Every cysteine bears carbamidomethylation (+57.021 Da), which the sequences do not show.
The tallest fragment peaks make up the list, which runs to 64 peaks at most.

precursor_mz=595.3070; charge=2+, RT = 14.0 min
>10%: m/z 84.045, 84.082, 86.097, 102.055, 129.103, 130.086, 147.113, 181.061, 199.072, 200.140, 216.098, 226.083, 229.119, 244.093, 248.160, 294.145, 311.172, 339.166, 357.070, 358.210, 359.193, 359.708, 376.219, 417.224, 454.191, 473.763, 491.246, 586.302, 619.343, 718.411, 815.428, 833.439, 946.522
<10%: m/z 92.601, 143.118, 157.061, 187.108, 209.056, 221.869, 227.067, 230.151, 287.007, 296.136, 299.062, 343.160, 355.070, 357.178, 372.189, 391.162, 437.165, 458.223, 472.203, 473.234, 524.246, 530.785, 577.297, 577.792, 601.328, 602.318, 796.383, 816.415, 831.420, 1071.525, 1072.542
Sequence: ENIDVKDQTK
Est. probability: 99%
Matched intensity: 84%
Bond coverage: 9 of 9
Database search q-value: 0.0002
Taxon: Verticillium dahliae
Stretches of unproven order: none
Annotated peaks: 84.05: imm E-H2O; 84.08: imm K-NH3; 86.10: imm L/I; 102.06: a1; 129.10: y1-H2O; 130.09: y1-NH3; 147.11: y1; 216.10: a2; 226.08: b2-H2O; 227.07: b2-NH3; 229.12: ID internal; 230.15: y2-H2O; 244.09: b2; 248.16: y2; 339.17: b3-H2O; 343.16: NID internal; 357.18: b3; 358.21: y3-H2O; 359.19: y3-NH3; 359.71: y6²⁺; 372.19: KDQ internal; 376.22: y3; 417.22: y7²⁺; 454.19: b4-H2O; 458.22: DVKD internal; 472.20: b4; 473.23: y4-H2O; 473.76: y8²⁺; 491.25: y4; 530.79: y9²⁺; 586.30: precursor-H2O²⁺; 601.33: y5-H2O; 602.32: y5-NH3; 619.34: y5; 718.41: y6; 796.38: b7-H2O; 815.43: y7-H2O; 816.42: y7-NH3; 833.44: y7; 946.52: y8

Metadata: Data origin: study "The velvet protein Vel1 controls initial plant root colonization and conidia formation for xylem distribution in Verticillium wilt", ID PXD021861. The analysed material came from Verticillium dahliae JR2. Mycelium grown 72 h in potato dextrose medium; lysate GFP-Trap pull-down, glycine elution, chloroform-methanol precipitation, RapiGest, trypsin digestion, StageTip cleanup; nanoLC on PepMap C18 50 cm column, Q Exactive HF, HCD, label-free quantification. Sample details: strain: JR2; material: vegetative mycelium; medium: potato dextrose medium; time: 72 h growth; extract: GFP-Trap affinity pull-down eluate. Digestion enzyme: trypsin. MS/MS on Q Exactive HF, fragmentation by HCD.